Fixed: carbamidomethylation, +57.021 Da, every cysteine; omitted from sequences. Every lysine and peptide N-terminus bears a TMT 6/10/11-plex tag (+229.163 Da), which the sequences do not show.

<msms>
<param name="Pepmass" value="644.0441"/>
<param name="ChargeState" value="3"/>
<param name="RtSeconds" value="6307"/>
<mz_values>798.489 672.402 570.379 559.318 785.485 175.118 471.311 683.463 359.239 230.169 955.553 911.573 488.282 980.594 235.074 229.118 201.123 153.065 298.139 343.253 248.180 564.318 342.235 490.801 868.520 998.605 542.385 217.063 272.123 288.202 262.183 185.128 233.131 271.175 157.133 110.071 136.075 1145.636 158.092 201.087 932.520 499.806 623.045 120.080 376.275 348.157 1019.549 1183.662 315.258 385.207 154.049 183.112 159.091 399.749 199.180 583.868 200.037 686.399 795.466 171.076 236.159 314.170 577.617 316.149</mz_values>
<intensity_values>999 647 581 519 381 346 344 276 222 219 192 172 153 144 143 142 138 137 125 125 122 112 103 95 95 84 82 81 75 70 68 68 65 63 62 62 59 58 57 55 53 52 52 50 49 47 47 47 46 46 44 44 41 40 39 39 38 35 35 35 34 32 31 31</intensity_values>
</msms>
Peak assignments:
y1 +R: 175.12
y2 +I: 288.20
y3 +A: 359.24
y4 +E: 488.28
y5 +A: 559.32
y6 +L: 672.40
y7 +I: 785.49
y8 +M[Oxidation]: 932.52
y9 +S: 1019.55
b1 +I: 343.25
b2 +Q: 471.31
b3 +V: 570.38
b4 +I: 683.46
b5 +D: 798.49
b6 +I: 911.57
b7 +S: 998.61
b8 +M[Oxidation]: 1145.64
y1-17: 158.09
y2-17: 271.18
y8-64: 868.52
y9-64: 955.55
y11-64: 1183.66
b7-18: 980.59
a1: 315.26
a3: 542.39
internal LA-28: 157.13
internal IS-18: 183.11
internal LA: 185.13
internal AE: 201.09
internal IS: 201.12
internal SM[Oxidation]-18: 217.06
internal ID: 229.12
internal SM[Oxidation]: 235.07
internal AEA: 272.12
internal DIS-18: 298.14
internal LAE: 314.17
internal DIS: 316.15
internal ISM[Oxidation]: 348.16
internal LAEA: 385.21
intact tag: 230.17
ID: IQVIDISM[Oxidation]ILAEAIR
Confidence in the match: almost certain, 99%
Other possibilities: none in contention
Share of listed intensity explained: 83%

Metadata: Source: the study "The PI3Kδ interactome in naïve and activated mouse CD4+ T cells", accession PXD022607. Sample organism: Mus musculus. Conditions of this sample: material: CD4+ T cell blasts; extract: streptavidin affinity purification; mixed: p110δ-AviTag vs control pull-down, unstimulated vs TCR-stimulated. Digestion protease: trypsin. The instrument in this experiment was Q Exactive Plus; ions were fragmented by HCD.